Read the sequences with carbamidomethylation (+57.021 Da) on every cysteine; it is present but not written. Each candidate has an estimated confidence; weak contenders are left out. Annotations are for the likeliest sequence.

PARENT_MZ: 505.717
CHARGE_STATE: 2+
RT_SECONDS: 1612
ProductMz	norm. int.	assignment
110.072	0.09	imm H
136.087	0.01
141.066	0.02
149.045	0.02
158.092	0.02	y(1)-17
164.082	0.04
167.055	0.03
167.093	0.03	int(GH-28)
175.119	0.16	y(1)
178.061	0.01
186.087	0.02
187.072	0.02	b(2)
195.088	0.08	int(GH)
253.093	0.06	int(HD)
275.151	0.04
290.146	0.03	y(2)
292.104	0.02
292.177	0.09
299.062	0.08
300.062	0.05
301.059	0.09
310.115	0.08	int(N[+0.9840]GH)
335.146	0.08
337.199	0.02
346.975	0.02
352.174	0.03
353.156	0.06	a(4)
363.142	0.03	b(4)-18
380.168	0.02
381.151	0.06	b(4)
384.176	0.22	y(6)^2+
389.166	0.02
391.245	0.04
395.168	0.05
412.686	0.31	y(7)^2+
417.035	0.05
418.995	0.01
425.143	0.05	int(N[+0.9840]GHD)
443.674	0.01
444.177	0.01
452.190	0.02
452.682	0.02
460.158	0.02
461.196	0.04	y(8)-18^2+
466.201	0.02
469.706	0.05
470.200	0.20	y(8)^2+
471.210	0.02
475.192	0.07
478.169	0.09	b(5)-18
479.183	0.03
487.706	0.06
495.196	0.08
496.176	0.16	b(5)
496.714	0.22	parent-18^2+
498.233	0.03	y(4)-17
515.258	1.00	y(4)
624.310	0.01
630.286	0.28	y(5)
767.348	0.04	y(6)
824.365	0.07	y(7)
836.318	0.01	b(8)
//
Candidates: {"AN[+0.9840]GHDPQDR": "99%"}
Formula: C39H59N15O17; Bonds covered: 7 of 8; Protein: Voltage-dependent L-type calcium channel subunit beta-3 (CACNB3, P54284); Protein's organism: Homo sapiens; Measured neutral mass: 1009.419 Da

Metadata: Sampled organism(s): Homo sapiens. The fragments were produced by HCD.